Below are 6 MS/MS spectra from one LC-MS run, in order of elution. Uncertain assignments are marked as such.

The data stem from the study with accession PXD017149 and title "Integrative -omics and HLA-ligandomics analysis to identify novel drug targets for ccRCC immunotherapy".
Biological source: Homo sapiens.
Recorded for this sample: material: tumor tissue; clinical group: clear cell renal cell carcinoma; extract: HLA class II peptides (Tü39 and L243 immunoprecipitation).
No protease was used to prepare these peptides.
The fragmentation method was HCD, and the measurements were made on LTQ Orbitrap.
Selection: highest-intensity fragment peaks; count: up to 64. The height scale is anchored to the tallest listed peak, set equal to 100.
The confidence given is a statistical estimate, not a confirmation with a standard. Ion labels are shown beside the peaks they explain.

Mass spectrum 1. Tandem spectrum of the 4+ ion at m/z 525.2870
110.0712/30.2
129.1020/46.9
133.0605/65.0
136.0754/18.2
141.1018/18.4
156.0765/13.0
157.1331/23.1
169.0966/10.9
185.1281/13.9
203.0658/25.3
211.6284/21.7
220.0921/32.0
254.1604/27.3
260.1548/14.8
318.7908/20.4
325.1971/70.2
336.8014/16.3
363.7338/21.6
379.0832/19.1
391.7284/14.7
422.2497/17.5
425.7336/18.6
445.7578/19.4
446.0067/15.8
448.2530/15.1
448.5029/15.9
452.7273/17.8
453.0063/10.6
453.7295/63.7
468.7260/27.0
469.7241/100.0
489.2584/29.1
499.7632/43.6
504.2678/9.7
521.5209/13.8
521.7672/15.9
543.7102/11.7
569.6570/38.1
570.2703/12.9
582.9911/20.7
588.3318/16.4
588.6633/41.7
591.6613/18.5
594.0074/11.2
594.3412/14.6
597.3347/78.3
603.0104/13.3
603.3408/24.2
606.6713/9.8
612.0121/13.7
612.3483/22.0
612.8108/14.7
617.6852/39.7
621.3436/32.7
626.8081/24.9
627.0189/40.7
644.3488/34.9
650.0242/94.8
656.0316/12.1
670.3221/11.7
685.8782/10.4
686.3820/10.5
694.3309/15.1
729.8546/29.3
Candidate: no confident match

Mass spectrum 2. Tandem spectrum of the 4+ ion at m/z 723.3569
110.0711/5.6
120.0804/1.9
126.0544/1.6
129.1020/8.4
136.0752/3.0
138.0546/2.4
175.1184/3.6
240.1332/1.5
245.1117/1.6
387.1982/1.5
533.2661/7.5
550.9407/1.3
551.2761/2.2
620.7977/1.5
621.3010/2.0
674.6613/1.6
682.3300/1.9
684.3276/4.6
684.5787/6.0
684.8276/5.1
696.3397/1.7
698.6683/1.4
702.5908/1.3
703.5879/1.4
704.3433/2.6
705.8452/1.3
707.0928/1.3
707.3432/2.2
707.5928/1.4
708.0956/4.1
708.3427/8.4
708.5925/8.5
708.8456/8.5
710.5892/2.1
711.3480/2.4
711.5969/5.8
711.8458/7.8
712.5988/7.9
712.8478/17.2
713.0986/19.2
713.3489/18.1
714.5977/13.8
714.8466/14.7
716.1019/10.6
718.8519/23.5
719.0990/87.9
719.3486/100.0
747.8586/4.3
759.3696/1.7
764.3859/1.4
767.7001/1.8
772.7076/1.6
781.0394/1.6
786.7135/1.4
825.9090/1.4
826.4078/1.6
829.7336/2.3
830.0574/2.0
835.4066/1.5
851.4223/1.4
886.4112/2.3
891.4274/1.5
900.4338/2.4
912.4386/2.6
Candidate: no reliable match

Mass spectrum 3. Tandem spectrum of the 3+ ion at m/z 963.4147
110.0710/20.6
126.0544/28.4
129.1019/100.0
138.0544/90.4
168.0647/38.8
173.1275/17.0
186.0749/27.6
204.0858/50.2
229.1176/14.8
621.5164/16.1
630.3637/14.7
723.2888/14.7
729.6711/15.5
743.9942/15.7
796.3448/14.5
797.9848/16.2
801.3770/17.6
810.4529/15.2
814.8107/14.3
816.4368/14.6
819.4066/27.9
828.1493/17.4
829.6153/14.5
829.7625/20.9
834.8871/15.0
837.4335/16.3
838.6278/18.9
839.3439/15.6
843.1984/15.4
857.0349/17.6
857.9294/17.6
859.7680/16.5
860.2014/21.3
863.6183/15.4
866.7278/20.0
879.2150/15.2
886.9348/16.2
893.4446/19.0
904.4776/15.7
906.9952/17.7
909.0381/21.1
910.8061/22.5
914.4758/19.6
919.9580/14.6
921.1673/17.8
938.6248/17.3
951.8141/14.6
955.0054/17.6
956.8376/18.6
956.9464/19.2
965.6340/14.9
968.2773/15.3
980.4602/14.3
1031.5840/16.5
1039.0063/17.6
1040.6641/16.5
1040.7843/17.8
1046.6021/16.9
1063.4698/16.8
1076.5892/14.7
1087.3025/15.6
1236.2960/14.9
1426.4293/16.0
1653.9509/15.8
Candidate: unidentified

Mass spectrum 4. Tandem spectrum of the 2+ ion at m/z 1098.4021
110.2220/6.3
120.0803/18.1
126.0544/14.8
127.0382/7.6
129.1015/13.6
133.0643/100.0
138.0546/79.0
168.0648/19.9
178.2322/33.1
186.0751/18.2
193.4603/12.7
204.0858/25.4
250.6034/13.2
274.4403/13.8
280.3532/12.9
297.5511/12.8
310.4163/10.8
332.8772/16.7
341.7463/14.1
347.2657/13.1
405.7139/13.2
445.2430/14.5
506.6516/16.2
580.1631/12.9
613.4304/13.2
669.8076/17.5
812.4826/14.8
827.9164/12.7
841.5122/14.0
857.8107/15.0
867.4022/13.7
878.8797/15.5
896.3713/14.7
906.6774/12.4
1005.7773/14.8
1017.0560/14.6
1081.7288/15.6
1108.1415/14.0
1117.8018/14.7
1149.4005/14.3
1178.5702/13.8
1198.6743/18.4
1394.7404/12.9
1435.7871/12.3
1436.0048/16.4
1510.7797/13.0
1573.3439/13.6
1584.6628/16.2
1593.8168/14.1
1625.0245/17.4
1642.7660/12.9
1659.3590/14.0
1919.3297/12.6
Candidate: not identified

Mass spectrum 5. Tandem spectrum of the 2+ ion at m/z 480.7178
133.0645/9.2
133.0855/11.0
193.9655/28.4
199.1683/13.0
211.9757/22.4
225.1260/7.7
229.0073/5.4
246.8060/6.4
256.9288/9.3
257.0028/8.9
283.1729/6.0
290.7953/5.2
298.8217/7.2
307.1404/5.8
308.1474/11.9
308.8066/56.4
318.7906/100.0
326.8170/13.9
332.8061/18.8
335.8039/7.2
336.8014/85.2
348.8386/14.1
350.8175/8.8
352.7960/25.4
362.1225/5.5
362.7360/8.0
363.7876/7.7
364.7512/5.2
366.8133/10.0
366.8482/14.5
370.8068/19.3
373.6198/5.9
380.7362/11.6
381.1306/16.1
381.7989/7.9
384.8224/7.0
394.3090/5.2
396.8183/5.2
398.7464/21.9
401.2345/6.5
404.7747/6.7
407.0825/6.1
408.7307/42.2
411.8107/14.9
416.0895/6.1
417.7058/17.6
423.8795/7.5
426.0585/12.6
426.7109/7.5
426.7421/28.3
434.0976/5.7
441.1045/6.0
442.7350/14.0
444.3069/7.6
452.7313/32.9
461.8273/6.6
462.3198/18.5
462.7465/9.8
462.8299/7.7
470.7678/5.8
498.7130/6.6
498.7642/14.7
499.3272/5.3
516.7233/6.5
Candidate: no peptide assigned

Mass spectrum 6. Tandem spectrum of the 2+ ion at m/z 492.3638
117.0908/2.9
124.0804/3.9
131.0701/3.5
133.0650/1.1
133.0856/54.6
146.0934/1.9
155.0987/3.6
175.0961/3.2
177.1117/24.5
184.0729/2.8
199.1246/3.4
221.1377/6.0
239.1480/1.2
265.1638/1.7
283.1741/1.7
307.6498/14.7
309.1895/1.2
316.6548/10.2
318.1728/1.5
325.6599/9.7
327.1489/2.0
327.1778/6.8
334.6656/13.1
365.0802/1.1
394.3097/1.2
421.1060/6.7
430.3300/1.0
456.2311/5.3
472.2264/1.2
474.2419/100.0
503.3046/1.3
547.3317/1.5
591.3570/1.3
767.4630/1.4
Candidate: unidentified